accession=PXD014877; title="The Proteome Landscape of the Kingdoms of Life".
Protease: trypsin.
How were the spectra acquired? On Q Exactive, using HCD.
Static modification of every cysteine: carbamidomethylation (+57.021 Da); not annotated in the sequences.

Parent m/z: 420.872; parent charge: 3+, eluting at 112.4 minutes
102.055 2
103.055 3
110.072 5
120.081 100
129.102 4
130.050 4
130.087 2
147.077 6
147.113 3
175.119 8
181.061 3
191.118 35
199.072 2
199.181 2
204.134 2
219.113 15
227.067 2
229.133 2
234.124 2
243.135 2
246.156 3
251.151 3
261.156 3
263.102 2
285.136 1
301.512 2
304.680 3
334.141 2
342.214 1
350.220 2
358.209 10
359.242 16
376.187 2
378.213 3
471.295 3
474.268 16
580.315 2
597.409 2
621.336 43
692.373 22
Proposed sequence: EDNFFHLPGGK, firm
Modifications: none
Formula: C58H81N15O17
Monoisotopic mass: 1259.5935 Da
Cleavages seen: 7 of 10
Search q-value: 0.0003
Residues the ladder does not order: E1-F4
Peaks accounted for: 147.113 (y1) | 204.134 (y2) | 261.156 (y3) | 358.209 (y4) | 471.295 (y5) | 304.680 (y6++) | 378.213 (y7++) | 129.102 (y1-H2O) | 130.087 (y1-NH3) | 227.067 (b2-H2O) | 102.055 (a1) | 251.151 (internal-HL) | 285.136 (internal-FH) | 110.072 (H immonium) | 120.081 (F immonium)